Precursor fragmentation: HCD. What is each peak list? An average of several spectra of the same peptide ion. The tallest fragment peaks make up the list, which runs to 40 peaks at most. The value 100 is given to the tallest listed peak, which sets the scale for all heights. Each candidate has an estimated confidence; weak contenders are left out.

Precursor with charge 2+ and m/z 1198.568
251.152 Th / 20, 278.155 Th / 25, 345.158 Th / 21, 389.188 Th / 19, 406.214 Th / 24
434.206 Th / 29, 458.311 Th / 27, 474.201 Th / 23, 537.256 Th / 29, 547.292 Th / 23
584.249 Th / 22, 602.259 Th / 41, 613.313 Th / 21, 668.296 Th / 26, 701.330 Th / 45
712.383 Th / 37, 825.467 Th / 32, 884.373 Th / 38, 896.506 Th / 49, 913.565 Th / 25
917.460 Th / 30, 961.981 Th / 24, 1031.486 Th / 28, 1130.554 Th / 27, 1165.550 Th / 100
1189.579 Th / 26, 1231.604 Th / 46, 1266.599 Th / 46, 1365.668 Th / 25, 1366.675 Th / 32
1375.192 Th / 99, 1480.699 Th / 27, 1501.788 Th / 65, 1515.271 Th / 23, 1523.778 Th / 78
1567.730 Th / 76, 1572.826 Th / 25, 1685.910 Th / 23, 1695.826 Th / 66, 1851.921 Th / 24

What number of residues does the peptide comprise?
The peptide is 22 residues long.

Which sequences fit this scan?
- SAWEAGVKSDVTPALSEMMQMK: high

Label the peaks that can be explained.
y2 +MK = 278.155; y3 +Q = 406.214; y4 +M = 537.256; y5 +M = 668.296; y7 +SE = 884.373; y10 +PAL = 1165.550; y11 +T = 1266.599; y12 +V = 1365.668; y13 +D = 1480.699; y14 +S = 1567.730; y15 +K = 1695.826; y17 +GV = 1851.921; y18^2+ +A = 961.981; b3 +SAW = 345.158; b4 +E = 474.201; b6 +AG = 602.259; b7 +V = 701.330; b10 +KSD = 1031.486; b11 +V = 1130.554; b12 +T = 1231.604; y3-17 = 389.188; y17-18^2+ = 917.460; b6-18 = 584.249; p-18^2+ = 1189.579; y12 isotope = 1366.675

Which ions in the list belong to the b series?
b3, b4, b6, b7, b10, b11 and b12.

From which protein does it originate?
Ancillary SecYEG translocon subunit (yfgM, P76576), residues 179 to 200.

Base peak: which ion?
m/z 1165.550 is labelled y10, which refers to the last 10 residues (PALSEMMQMK), charge 1+.